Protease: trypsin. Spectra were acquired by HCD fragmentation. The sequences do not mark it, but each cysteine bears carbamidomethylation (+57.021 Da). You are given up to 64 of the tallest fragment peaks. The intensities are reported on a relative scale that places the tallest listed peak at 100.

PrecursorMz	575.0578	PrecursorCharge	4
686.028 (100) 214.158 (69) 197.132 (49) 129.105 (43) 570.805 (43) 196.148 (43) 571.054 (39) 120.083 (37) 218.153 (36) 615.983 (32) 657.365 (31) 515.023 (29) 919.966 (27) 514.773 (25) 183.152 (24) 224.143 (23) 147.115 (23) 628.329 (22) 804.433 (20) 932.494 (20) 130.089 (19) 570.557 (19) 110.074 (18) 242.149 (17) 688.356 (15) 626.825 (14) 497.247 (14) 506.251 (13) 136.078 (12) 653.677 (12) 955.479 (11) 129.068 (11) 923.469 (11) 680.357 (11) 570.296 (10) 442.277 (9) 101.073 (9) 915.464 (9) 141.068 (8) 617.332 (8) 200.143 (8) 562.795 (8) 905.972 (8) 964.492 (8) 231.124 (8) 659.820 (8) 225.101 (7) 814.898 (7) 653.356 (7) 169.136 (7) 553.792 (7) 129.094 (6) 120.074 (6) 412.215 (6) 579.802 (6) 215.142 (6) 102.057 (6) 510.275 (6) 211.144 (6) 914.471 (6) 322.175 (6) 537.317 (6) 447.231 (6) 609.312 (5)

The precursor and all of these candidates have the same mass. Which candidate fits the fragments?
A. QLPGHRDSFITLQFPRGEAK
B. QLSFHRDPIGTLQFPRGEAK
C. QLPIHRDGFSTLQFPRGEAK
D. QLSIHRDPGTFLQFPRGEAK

C. Matched b and y ion counts: 9 for A, 9 for B, 11 for C and 8 for D.

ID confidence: 99%
Fragment annotation: 211.144 -> int. LP, 242.149 -> b2, 322.175 -> b3-NH3, 514.773 -> y18++++, 515.023 -> y18++++ 13C, 570.296 -> y15+++, 570.557 -> prec-H2O++++, 570.805 -> prec-NH3++++, 571.054 -> prec-NH3++++ 13C, 615.983 -> y16+++, 617.332 -> y11++, 626.825 -> b11++, 653.677 -> y17+++, 657.365 -> y6, 686.028 -> y18+++, 804.433 -> y7, 915.464 -> y8-NH3, 923.469 -> y16++, 932.494 -> y8